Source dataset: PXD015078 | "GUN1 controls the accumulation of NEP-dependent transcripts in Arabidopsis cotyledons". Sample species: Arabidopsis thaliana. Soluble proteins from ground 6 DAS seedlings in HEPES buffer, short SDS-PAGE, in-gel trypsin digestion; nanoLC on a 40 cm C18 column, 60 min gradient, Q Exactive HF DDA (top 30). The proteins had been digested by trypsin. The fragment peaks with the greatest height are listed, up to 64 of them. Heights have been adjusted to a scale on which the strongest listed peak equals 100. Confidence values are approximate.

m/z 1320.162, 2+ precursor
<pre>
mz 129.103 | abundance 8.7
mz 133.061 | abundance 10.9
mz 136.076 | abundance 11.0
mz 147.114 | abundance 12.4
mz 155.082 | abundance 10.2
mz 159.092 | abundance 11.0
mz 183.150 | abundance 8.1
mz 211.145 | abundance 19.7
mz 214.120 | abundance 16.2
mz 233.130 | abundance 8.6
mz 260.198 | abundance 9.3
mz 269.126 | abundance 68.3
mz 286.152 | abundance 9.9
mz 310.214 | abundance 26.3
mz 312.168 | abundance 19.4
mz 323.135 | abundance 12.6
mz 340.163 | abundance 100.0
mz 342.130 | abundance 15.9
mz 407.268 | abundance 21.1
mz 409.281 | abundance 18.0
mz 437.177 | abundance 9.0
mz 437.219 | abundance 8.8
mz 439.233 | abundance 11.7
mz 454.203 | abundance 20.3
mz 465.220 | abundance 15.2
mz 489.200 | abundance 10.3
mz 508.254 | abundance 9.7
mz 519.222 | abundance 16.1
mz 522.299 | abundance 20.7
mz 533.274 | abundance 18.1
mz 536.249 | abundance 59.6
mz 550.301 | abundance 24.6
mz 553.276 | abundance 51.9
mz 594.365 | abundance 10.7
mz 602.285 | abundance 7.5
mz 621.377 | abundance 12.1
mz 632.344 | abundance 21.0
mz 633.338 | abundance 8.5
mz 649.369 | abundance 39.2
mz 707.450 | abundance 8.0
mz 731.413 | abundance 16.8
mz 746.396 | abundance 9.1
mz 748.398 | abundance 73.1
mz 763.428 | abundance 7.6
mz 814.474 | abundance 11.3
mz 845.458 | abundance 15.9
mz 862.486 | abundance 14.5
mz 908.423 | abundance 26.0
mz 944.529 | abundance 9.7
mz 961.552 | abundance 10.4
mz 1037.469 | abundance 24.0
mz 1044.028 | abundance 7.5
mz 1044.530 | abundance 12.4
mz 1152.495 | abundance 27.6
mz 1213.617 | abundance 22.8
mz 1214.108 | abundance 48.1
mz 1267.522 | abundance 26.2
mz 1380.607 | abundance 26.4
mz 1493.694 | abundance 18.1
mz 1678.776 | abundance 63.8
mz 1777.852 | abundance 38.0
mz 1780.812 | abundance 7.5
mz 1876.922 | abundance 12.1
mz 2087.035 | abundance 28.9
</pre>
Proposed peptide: VNPGNAPLVVGQLLDDEC[+57.0215]PEDFIK 99%
Molecular formula: C116H183N29O39S; Theoretical neutral mass: 2638.2949 Da; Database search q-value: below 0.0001; Measured neutral mass: 2638.309 Da; Order taken from the database: V1-N2, P3-A6, P7-L8, G11-Q12, P19-E20
Identified fragments: 129.103 [y1-H2O]; 147.114 [y1]; 155.082 [PG internal]; 183.150 [PL-CO internal]; 211.145 [PL internal]; 214.120 [b2]; 260.198 [y2]; 269.126 [NPG internal]; 310.214 [PLV internal]; 340.163 [PGNA internal]; 342.130 [PED internal]; 407.268 [y3]; 409.281 [PLVV internal]; 437.219 [PGNAP internal]; 489.200 [PEDF internal]; 522.299 [y4]; 536.249 [b6-NH3]; 550.301 [PGNAPL internal]; 553.276 [b6]; 594.365 [PLVVGQ internal]; 602.285 [PEDFI internal]; 748.398 [y6]; 845.458 [b9-NH3]; 862.486 [b9]; 908.423 [y7]; 944.529 [b10-NH3]; 961.552 [b10]; 1037.469 [y8]; 1044.028 [y18^2+]; 1044.530 [y18^2+ M+1]; 1152.495 [y9]; 1213.617 [y22^2+]; 1214.108 [y22^2+ M+1]; 1267.522 [y10]; 1380.607 [y11]; 1493.694 [y12]; 1678.776 [y14]; 1777.852 [y15]; 1876.922 [y16]; 2087.035 [y18]